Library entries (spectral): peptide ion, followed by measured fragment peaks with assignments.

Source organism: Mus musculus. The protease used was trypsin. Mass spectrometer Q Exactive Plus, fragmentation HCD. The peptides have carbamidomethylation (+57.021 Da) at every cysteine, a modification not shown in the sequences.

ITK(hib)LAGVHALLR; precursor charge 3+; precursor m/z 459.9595
> 110.072 31 [H immonium]
> 120.081 8
> 129.103 7
> 133.086 15
> 136.076 3
> 142.123 17
> 152.107 24
> 157.134 5 [internal-LA-CO]
> 158.093 3 [y1-NH3]
> 169.134 4
> 170.118 96
> 173.477 5
> 175.120 25 [y1]
> 176.061 12
> 177.112 4
> 185.129 9 [internal-LA]
> 187.145 50 [a2]
> 201.124 4
> 209.104 7 [internal-HA]
> 211.145 14
> 215.140 11 [b2]
> 225.044 3
> 242.151 8 [internal-LAG]
> 243.133 5
> 272.162 3
> 281.150 9
> 282.218 8
> 288.196 12
> 294.158 4 [internal-GVH]
> 298.178 9 [internal-TK(hib)-H2O]
> 299.063 3
> 300.229 37 [internal-K(hib)L-CO]
> 305.196 41 [y5²⁺]
> 313.223 5
> 316.187 30 [internal-TK(hib)]
> 326.171 6
> 328.223 5 [internal-K(hib)L]
> 337.199 3
> 354.729 5 [y6²⁺]
> 365.194 8 [internal-AGVH]
> 383.241 13 [y7²⁺]
> 399.263 7 [internal-K(hib)LA]
> 401.288 17 [y3]
> 411.262 12 [b3-H2O]
> 418.760 29 [y8²⁺]
> 429.272 12 [b3]
> 436.230 8
> 472.326 42 [y4]
> 475.302 24 [y9²⁺]
> 478.276 5
> 521.319 4
> 549.314 9
> 582.364 6 [y10²⁺]
> 592.362 5 [y5-NH3]
> 609.385 46 [y5]
> 662.403 8
> 692.425 3
> 708.458 9 [y6]
> 765.476 52 [y7]
> 819.488 5 [y8-NH3]
> 836.513 100 [y8]
> 932.576 5 [y9-NH3]
> 949.599 76 [y9]
> 959.581 3
ID confidence: very likely

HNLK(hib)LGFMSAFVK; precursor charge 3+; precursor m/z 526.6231
> 104.053 17 [M immonium]
> 110.072 27 [H immonium]
> 120.081 100 [F immonium]
> 129.102 9 [y1-H2O]
> 130.086 9 [y1-NH3]
> 147.113 17 [y1]
> 152.107 22
> 170.118 70
> 173.483 6
> 177.103 20 [internal-GF-CO]
> 187.144 6
> 203.118 7
> 205.098 6 [internal-GF]
> 207.089 5
> 219.080 4 [internal-MS]
> 219.113 4 [internal-AF]
> 219.150 7 [internal-FV-CO]
> 228.135 5 [internal-NL]
> 228.172 3 [y2-H2O]
> 235.083 5 [b2-NH3]
> 245.163 3
> 246.182 22 [y2]
> 247.147 3 [internal-FV]
> 251.122 8 [internal-FM-CO]
> 252.110 61 [b2]
> 261.124 4
> 272.106 12 [internal-MSA-H2O]
> 279.116 3 [internal-FM]
> 281.161 4 [b4-H2O²⁺]
> 290.117 10 [internal-MSA]
> 290.167 18 [b4²⁺]
> 306.145 23 [internal-SAF]
> 318.183 3 [internal-LGF]
> 345.158 5
> 347.184 31 [b3-H2O]
> 348.181 4
> 365.194 40 [b3]
> 375.223 3 [b6²⁺]
> 382.221 95
> 393.251 20 [y3]
> 405.216 5 [internal-SAFV]
> 409.191 9
> 419.176 3
> 437.187 10 [internal-FMSA]
> 442.263 4
> 464.290 12 [y4]
> 476.194 3
> 494.208 4
> 533.312 3 [y5-H2O]
> 536.254 3
> 551.323 58 [y5]
> 561.315 11 [b4-H2O]
> 579.327 50 [b4]
> 682.363 38 [y6]
> 692.415 8 [b5]
> 721.437 3 [a6]
> 731.426 4 [b6-H2O]
> 732.413 4 [b6-NH3]
> 749.433 28 [b6]
> 829.432 13 [y7]
> 830.426 5
> 886.452 19 [y8]
> 896.499 7 [b7]
> 999.528 4 [y9]
ID confidence: very likely

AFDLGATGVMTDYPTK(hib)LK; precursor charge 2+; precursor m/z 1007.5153
> 120.081 29 [F immonium]
> 129.102 10 [y1-H2O]
> 136.075 11 [Y immonium]
> 147.113 10 [y1]
> 149.813 20
> 170.118 27
> 171.113 9
> 173.483 9
> 175.119 10
> 181.097 8
> 187.145 16
> 191.118 35 [a2]
> 197.128 10
> 201.124 14
> 212.103 11 [internal-GAT-H2O]
> 219.113 31 [b2]
> 229.119 9
> 230.115 9 [internal-GAT]
> 232.140 11
> 242.151 13 [internal-LGA]
> 260.196 9 [y2]
> 263.104 30
> 276.100 10
> 286.140 23 [internal-DLG]
> 334.140 91 [b3]
> 356.128 20
> 357.178 17 [internal-DLGA]
> 360.155 8
> 373.155 18
> 391.163 9
> 395.231 29 [internal-PTK(hib)-H2O]
> 413.240 22 [internal-PTK(hib)]
> 425.253 12
> 428.213 10
> 442.279 100
> 455.252 14
> 472.255 19
> 474.327 14 [y3]
> 483.248 13
> 484.186 12
> 504.250 8 [b5]
> 526.328 15 [internal-PTK(hib)L]
> 541.346 11
> 567.226 12
> 585.238 17
> 624.244 15
> 654.424 9 [y5-H2O]
> 672.432 86 [y5]
> 741.464 33
> 835.495 56 [y6]
> 856.490 19
> 950.527 15 [y7]
> 955.569 17
> 1026.598 36
> 1051.576 27 [y8]
> 1182.614 36 [y9]
> 1240.724 43
> 1281.672 9 [y10]
> 1338.715 25 [y11]
> 1339.701 11
> 1410.835 32
> 1439.749 16 [y12]
> 1511.862 11
> 1567.822 9 [y14]
ID confidence: very likely